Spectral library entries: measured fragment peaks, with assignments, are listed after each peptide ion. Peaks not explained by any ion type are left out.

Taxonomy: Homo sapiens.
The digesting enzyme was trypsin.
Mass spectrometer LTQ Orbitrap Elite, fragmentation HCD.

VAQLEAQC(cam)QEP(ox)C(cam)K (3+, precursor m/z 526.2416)
[
moz = 129.102, ab = 14, label = y1-H2O+
moz = 130.086, ab = 8, label = y1-NH3+
moz = 133.043, ab = 33, label = imm C(cam)
moz = 143.118, ab = 32, label = a2+
moz = 147.112, ab = 23, label = y1+
moz = 171.112, ab = 28, label = b2+
moz = 299.172, ab = 61, label = b3+
moz = 313.187, ab = 100, label = int. AQL
moz = 371.192, ab = 7, label = int. QLE
moz = 400.127, ab = 8, label = int. C(cam)QE-H2O
moz = 412.255, ab = 20, label = b4+
moz = 418.137, ab = 11, label = int. C(cam)QE
moz = 420.189, ab = 27, label = y3+
moz = 442.230, ab = 29, label = int. AQLE
moz = 524.270, ab = 7, label = b5-NH3+
moz = 541.299, ab = 25, label = b5+
moz = 549.231, ab = 10, label = y4+
moz = 612.334, ab = 20, label = b6+
moz = 730.319, ab = 55, label = y12-H2O++
moz = 837.330, ab = 8, label = y6+
]
Confidence: very likely, 90%

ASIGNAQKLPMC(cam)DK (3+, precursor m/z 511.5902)
[
moz = 129.102, ab = 27, label = y1-H2O+
moz = 130.086, ab = 5, label = y1-NH3+
moz = 131.081, ab = 32, label = a2+
moz = 141.066, ab = 9, label = b2-H2O+
moz = 147.112, ab = 10, label = y1+
moz = 159.077, ab = 31, label = b2+
moz = 171.113, ab = 5, label = int. IG
moz = 172.072, ab = 13, label = int. GN
moz = 200.103, ab = 4, label = int. AQ
moz = 243.108, ab = 14, label = int. GNA
moz = 254.150, ab = 8, label = b3-H2O+
moz = 262.139, ab = 10, label = y2+
moz = 285.155, ab = 10, label = int. IGN
moz = 325.635, ab = 4, label = y5++
moz = 356.191, ab = 6, label = int. IGNA
moz = 371.165, ab = 4, label = int. GNAQ
moz = 389.128, ab = 8, label = int. PMC(cam)
moz = 404.156, ab = 5, label = y3-H2O+
moz = 422.169, ab = 26, label = y3+
moz = 501.243, ab = 4, label = y8-H2O++
moz = 504.156, ab = 10, label = int. PMC(cam)D
moz = 545.773, ab = 5, label = y9++
moz = 553.208, ab = 10, label = y4+
moz = 602.790, ab = 7, label = y10++
moz = 622.792, ab = 7, label = y11-NH3++
moz = 631.305, ab = 38, label = y11++
moz = 650.263, ab = 100, label = y5+
moz = 687.843, ab = 13, label = y12++
moz = 731.363, ab = 8, label = y13++
moz = 745.346, ab = 4, label = y6-H2O+
moz = 763.348, ab = 31, label = y6+
moz = 891.439, ab = 20, label = y7+
moz = 1002.470, ab = 4, label = y8-NH3+
moz = 1019.503, ab = 5, label = y8+
]
Confidence: near certain, 99%

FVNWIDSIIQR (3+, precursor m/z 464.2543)
[
moz = 120.081, ab = 44, label = imm F
moz = 175.118, ab = 22, label = y1+
moz = 208.634, ab = 12, label = y3++
moz = 219.148, ab = 18, label = a2+
moz = 247.143, ab = 11, label = b2+
moz = 273.134, ab = 18, label = int. NW-CO
moz = 286.153, ab = 14, label = y2-NH3+
moz = 301.128, ab = 10, label = int. NW
moz = 303.176, ab = 29, label = y2+
moz = 361.185, ab = 40, label = b3+
moz = 416.260, ab = 100, label = y3+
moz = 529.340, ab = 13, label = y4+
moz = 616.373, ab = 18, label = y5+
moz = 731.403, ab = 37, label = y6+
]
Confidence: near certain, 99%

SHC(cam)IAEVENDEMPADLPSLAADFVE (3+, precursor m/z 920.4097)
[
moz = 120.081, ab = 100, label = imm F
moz = 130.049, ab = 10, label = y1-H2O+
moz = 148.060, ab = 37, label = y1+
moz = 185.091, ab = 8, label = int. PS
moz = 201.124, ab = 6, label = int. SL
moz = 225.098, ab = 12, label = b2+
moz = 230.076, ab = 10, label = int. ND
moz = 247.128, ab = 35, label = y2+
moz = 258.108, ab = 9, label = int. AAD
moz = 263.102, ab = 7, label = int. DF
moz = 280.164, ab = 13, label = int. LPS-H2O
moz = 284.125, ab = 46, label = int. PAD
moz = 298.173, ab = 12, label = int. LPS
moz = 334.139, ab = 7, label = int. ADF
moz = 359.119, ab = 17, label = int. END
moz = 369.211, ab = 23, label = int. PSLA
moz = 385.128, ab = 18, label = b3+
moz = 397.206, ab = 22, label = int. PADL
moz = 415.160, ab = 7, label = int. MPAD
moz = 440.250, ab = 8, label = int. PSLAA
moz = 488.160, ab = 8, label = int. ENDE
moz = 498.214, ab = 16, label = b4+
moz = 555.277, ab = 44, label = int. PSLAAD
moz = 569.249, ab = 27, label = b5+
moz = 578.236, ab = 18, label = b10++
moz = 642.757, ab = 16, label = b11++
moz = 698.292, ab = 37, label = b6+
moz = 797.359, ab = 55, label = b7+
moz = 926.400, ab = 25, label = b8+
moz = 948.457, ab = 12, label = y9+
moz = 1155.468, ab = 14, label = b10+
moz = 1267.482, ab = 8, label = b11-NH3+
moz = 1284.511, ab = 37, label = b11+
moz = 1397.534, ab = 8, label = b12-H2O+
moz = 1398.546, ab = 9, label = b12-H2O+ isotope
moz = 1415.562, ab = 33, label = b12+
]
Confidence: near certain, 99%